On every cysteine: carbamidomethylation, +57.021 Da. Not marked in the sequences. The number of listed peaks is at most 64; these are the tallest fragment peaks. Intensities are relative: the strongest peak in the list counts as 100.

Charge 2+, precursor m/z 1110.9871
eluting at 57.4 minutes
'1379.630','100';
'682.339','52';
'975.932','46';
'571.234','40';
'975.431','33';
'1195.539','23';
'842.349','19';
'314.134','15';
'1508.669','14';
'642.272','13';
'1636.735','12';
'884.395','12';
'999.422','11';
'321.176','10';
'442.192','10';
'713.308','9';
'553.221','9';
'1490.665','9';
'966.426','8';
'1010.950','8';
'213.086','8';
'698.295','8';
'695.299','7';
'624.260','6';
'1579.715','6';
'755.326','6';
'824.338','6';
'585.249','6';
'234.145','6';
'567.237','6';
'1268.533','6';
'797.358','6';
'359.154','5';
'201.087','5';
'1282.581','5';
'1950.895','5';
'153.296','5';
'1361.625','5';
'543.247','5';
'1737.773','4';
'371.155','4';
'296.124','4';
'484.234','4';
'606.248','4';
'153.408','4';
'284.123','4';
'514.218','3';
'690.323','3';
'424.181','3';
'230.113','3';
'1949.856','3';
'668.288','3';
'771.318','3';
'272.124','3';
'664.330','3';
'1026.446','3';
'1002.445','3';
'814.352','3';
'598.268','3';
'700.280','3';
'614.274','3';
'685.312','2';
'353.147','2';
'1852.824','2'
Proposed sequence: EAAPDTGAEPSPVDSDPTYSSK - firm, 99%
PTMs: none | Molecular formula: C93H141N23O40 | Calculated mass: 2219.9706 Da | Precursor mass error: -4.9 ppm | Explained intensity: 89%
Ion assignments:
ion	m/z
b2	201.087
internal-PD	213.086
internal-TGA	230.113
y2	234.145
b3	272.124
internal-APD	284.123
internal-PDT-H2O	296.124
internal-PDT	314.134
y3	321.176
internal-TGAE	359.154
internal-PDTG	371.155
internal-PDTGA	442.192
y4	484.234
b6-H2O	567.237
internal-PDTGAE	571.234
b6	585.249
y11++	598.268
a7	614.274
b7-H2O	624.260
b7	642.272
y6-H2O	664.330
y6	682.339
a8	685.312
y13++	690.323
b8-H2O	695.299
b8	713.308
y7	797.358
a9	814.352
b9-H2O	824.338
b9	842.349
y8	884.395
y19-H2O++	966.426
y19++	975.431
y19++ M+1	975.932
y9	999.422
y20-NH3++	1002.445
y20++	1010.950
b11	1026.446
y11	1195.539
y12	1282.581
y13-H2O	1361.625
y13	1379.630
y14-H2O	1490.665
y14	1508.669
y15	1579.715
y16	1636.735
b18	1737.773
y18	1852.824
y19	1949.856

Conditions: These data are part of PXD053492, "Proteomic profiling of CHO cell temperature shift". Material from Cricetulus griseus was analysed. Conditions of this sample: strain: CHO-K1 (monoclonal antibody producing); material: cells; medium: SFM-II; treatment: temperature shift to 31 °C. Digestion was done with trypsin. Fragment spectra were generated by HCD and measured on Orbitrap Eclipse.